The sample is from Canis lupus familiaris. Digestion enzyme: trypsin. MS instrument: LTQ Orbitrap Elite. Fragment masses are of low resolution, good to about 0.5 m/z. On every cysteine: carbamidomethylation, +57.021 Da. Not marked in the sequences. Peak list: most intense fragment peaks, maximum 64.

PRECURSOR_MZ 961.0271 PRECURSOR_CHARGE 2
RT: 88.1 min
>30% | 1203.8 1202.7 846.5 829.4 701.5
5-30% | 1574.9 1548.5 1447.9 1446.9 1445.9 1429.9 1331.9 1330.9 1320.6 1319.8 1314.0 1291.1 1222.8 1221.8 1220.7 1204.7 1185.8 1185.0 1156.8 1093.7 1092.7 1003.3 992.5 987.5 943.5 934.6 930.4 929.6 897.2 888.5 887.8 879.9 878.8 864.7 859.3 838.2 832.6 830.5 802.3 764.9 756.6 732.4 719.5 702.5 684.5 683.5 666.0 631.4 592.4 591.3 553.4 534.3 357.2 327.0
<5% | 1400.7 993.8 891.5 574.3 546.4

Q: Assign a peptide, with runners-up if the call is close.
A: FVQTDKPIYKPEQTVK, 0.99

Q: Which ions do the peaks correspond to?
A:
- 357.2: b3-H2O
- 553.4: y9^2
- 574.3: b5-NH3
- 591.3: b5
- 592.4: b5+i
- 666.0: y11^2
- 683.5: y6-H2O
- 701.5: y6
- 719.5: b6
- 829.4: y7
- 830.5: y7+i
- 838.2: y14^2
- 929.6: b8
- 992.5: y8
- 1092.7: b9
- 1093.7: b9+i
- 1202.7: y10
- 1203.8: y10+i
- 1220.7: b10
- 1221.8: b10+i
- 1330.9: y11
- 1331.9: y11+i
- 1429.9: b12-NH3
- 1445.9: y12
- 1446.9: b12
- 1447.9: b12+i
- 1574.9: b13

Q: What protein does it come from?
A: Alpha-2-macroglobulin (A2M, Q7SIH1, Bos taurus), residues 130 to 145.